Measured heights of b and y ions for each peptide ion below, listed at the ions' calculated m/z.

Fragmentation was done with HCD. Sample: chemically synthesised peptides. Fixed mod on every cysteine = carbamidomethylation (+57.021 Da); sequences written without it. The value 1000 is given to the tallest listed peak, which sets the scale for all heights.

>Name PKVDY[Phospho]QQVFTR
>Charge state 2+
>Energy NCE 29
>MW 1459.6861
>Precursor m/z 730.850
175.119 (100) <y1>
226.155 (500) <b2>
276.167 (100) <y2>
325.223 (250) <b3>
423.235 (240) <y3>
440.250 (210) <b4>
522.303 (90) <y4>
618.276 (30) <y9(2+)>
650.362 (100) <y5>
682.324 (450) <y10(2+)>
683.280 (30) <b5>
778.421 (70) <y6>
811.339 (30) <b6>
939.397 (70) <b7>
1021.450 (400) <y7>
1038.466 (220) <b8>
1136.477 (610) <y8>
1185.534 (40) <b9>
1235.546 (1000) <y9>
1286.582 (20) <b10>

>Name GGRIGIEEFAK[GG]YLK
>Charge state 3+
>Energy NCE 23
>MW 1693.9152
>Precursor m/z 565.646
115.050 (50) <b2>
147.113 (720) <y1>
260.197 (280) <y2>
271.151 (50) <b3>
277.674 (60) <b6(2+)>
333.203 (100) <y4(2+)>
342.195 (310) <b7(2+)>
368.721 (290) <y5(2+)>
384.235 (50) <b4>
406.717 (710) <b8(2+)>
423.260 (480) <y3>
441.257 (90) <b5>
442.255 (840) <y6(2+)>
480.251 (610) <b9(2+)>
506.777 (280) <y7(2+)>
515.769 (370) <b10(2+)>
554.341 (480) <b6>
571.298 (220) <y8(2+)>
627.840 (60) <y9(2+)>
636.838 (430) <b11(2+)>
656.351 (20) <y10(2+)>
665.398 (820) <y4>
683.383 (510) <b7>
712.893 (10) <y11(2+)>
718.370 (270) <b12(2+)>
736.435 (1000) <y5>
774.912 (680) <b13(2+)>
790.943 (150) <y12(2+)>
812.426 (780) <b8>
819.454 (10) <y13(2+)>
883.504 (530) <y6>
959.495 (160) <b9>
1012.546 (230) <y7>
1030.532 (120) <b10>
1141.589 (50) <y8>

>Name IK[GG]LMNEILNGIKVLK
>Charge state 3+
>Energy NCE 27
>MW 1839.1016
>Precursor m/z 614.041
147.113 (310) <y1>
260.197 (190) <y2>
356.229 (220) <b2>
386.258 (110) <y7(2+)>
422.223 (210) <b6(2+)>
442.800 (220) <y8(2+)>
469.313 (150) <b3>
478.765 (120) <b7(2+)>
657.466 (210) <y6>
686.405 (160) <y12(2+)>
742.947 (640) <y13(2+)>
771.509 (520) <y7>
790.963 (150) <b13(2+)>
843.439 (1000) <b6>
864.016 (280) <y14(2+)>
884.593 (700) <y8>
956.523 (390) <b7>

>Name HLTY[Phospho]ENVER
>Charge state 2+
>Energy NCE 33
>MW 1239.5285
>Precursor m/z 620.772
175.119 (360) <y1>
251.150 (930) <b2>
304.162 (90) <y2>
352.198 (50) <b3>
403.230 (40) <y3>
517.273 (100) <y4>
646.315 (50) <y5>
838.313 (30) <b6>
889.345 (130) <y6>
937.382 (30) <b7>
990.393 (1000) <y7>
1066.424 (40) <b8>
1103.477 (380) <y8>

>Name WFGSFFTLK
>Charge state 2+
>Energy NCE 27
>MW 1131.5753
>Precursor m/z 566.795
147.113 (50) <y1>
260.197 (30) <y2>
334.155 (120) <b2>
361.245 (60) <y3>
391.176 (10) <b3>
508.313 (60) <y4>
655.381 (60) <y5>
742.413 (130) <y6>
799.435 (1000) <y7>
946.503 (470) <y8>
986.477 (30) <b8>

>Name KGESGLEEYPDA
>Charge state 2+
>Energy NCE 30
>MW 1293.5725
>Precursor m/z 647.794
205.082 (40) <y2>
302.135 (1000) <y3>
315.166 (20) <b3>
415.698 (20) <b8(2+)>
459.220 (10) <b5>
465.198 (80) <y4>
572.304 (60) <b6>
701.346 (90) <b7>
830.389 (270) <b8>
993.452 (550) <b9>